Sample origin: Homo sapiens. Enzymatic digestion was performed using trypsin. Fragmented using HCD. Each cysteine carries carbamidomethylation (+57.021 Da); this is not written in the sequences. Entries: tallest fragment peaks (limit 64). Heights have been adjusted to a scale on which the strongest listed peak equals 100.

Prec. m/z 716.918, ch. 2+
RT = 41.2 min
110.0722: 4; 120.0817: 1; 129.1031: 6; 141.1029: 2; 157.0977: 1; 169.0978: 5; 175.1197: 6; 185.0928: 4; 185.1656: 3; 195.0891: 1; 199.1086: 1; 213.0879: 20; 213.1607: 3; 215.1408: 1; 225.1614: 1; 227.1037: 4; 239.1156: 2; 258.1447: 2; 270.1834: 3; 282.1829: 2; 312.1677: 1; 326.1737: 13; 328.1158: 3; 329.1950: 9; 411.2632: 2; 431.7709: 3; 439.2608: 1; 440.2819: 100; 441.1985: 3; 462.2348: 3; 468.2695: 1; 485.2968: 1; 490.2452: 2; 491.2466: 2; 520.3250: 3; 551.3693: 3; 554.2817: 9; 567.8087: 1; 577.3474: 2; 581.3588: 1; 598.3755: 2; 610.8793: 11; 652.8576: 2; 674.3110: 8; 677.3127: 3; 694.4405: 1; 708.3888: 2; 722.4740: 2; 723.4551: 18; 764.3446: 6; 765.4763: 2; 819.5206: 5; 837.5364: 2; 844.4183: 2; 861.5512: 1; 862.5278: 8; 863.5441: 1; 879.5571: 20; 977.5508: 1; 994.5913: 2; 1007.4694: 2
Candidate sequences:
* PDLLDPALLRPGR (0.45)
* PDIIDPAILRPGR (0.45)
Leucine and isoleucine cannot be told apart here.
Fragment assignments for the leading candidate: 141.10 = int. PA-CO | 169.10 = int. PA | 175.12 = y1 | 185.09 = a2 | 213.09 = b2 | 282.18 = int. PAL | 312.17 = y3-NH3 | 326.17 = b3 | 329.20 = y3 | 411.26 = a4 | 431.77 = y8-NH3 2+ | 439.26 = b4 | 440.28 = y8 2+ | 468.27 = y4-NH3 | 485.30 = y4 | 551.37 = int. PALLR | 554.28 = b5 | 581.36 = y5-NH3 | 598.38 = y5 | 610.88 = y11 2+ | 694.44 = y6-NH3 | 765.48 = y7-NH3 | 862.53 = y8-NH3 | 879.56 = y8 | 977.55 = y9-NH3 | 994.59 = y9